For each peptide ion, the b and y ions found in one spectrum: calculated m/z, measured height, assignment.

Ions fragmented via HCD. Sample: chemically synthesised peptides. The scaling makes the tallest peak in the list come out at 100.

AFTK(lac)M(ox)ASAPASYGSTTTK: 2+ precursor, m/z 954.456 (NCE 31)
147.113 8 (y1) / 219.113 14 (b2) / 248.160 7 (y2) / 320.160 8 (b3) / 450.256 4 (y4) /
458.225 4 (y9^2) / 497.239 4 (b9^2) / 520.277 5 (b4) / 537.288 2 (y5) / 594.309 21 (y6) /
667.312 14 (b5) / 738.349 1 (b6) / 757.373 11 (y7) / 780.356 3 (b15^2) / 825.381 2 (b7) /
844.405 30 (y8) / 915.442 3 (y9) / 1012.495 100 (y10) / 1083.532 32 (y11) / 1170.564 12 (y12) /
1241.601 32 (y13) / 1388.636 9 (y14) / 1559.705 3 (b15)

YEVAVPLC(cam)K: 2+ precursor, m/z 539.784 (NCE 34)
147.113 6 (y1) / 259.144 1 (y4^2) / 293.113 52 (b2) / 307.143 35 (y2) / 308.678 1 (y5^2) /
392.182 8 (b3) / 420.228 6 (y3) / 463.219 5 (b4) / 517.280 100 (y4) / 616.349 12 (y5) /
687.386 17 (y6) / 786.454 22 (y7) / 915.497 5 (y8)

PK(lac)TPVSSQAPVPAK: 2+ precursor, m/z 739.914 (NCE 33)
147.113 17 (y1) / 218.150 11 (y2) / 298.176 92 (b2) / 315.203 81 (y3) / 399.224 70 (b3) /
399.229 70 (y8^2) / 414.271 3 (y4) / 484.756 3 (b9^2) / 511.324 27 (y5) / 533.282 3 (b10^2) /
540.806 7 (y11^2) / 582.361 6 (y6) / 595.345 4 (b5) / 682.377 3 (b6) / 710.420 3 (y7) /
797.452 7 (y8) / 884.484 24 (y9) / 897.468 4 (b8) / 968.505 8 (b9) / 983.552 7 (y10) /
1080.605 100 (y11) / 1164.626 11 (b11) / 1181.652 56 (y12) / 1381.769 6 (y13)

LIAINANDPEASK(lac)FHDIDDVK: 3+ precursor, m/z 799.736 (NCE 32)
147.113 29 (y1) / 227.175 100 (b2) / 246.181 66 (y2) / 298.213 76 (b3) / 361.208 19 (y3) /
411.297 1 (b4) / 421.206 1 (y7^2) / 476.235 6 (y4) / 494.740 2 (y8^2) / 525.340 1 (b5) /
589.319 19 (y5) / 594.798 2 (y9^2) / 596.377 3 (b6) / 673.833 6 (y11^2) / 704.346 14 (y6) /
710.420 1 (b7) / 738.354 2 (y12^2) / 786.881 68 (y13^2) / 825.446 3 (b8) / 841.405 15 (y7) /
844.394 36 (y14^2) / 901.416 12 (y15^2) / 922.499 2 (b9) / 936.934 22 (y16^2) / 961.486 2 (b17^2) /
988.473 17 (y8) / 993.956 18 (y17^2) / 1050.498 44 (y18^2) / 1076.513 2 (b19^2) / 1086.016 17 (y19^2) /
1142.558 1 (y20^2) / 1188.589 5 (y9) / 1275.622 16 (y10) / 1346.659 11 (y11) / 1475.701 2 (y12) /
1556.796 1 (b14) / 1572.754 22 (y13) / 1808.881 1 (b16)

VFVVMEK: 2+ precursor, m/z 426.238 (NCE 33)
147.113 50 (y1) / 247.144 80 (b2) / 276.155 53 (y2) / 346.213 25 (b3) / 407.196 100 (y3) /
506.264 71 (y4) / 576.321 32 (b5) / 605.333 72 (y5) / 752.401 37 (y6)

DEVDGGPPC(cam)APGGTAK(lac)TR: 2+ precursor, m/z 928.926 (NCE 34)
175.119 11 (y1) / 245.077 21 (b2) / 671.333 90 (y13^2) / 762.410 8 (y7) / 859.463 100 (y8) /
930.500 22 (y9) / 1341.658 28 (y13) / 1398.679 7 (y14)

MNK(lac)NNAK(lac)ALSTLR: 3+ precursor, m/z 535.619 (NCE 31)
175.119 42 (y1) / 246.091 3 (b2) / 288.203 7 (y2) / 330.706 1 (y6^2) / 337.650 8 (b5^2) /
373.169 10 (b6^2) / 389.251 11 (y3) / 430.764 3 (y7^2) / 446.207 16 (b3) / 473.227 6 (b7^2) /
476.283 62 (y4) / 508.745 2 (b8^2) / 523.304 1 (y9^2) / 560.250 9 (b4) / 580.325 1 (y10^2) /
589.367 57 (y5) / 660.404 100 (y6) / 674.293 8 (b5) / 715.869 4 (b12^2) / 745.330 27 (b6) /
860.520 31 (y7) / 931.557 1 (y8) / 945.446 2 (b7) / 1016.483 4 (b8) / 1159.643 1 (y10)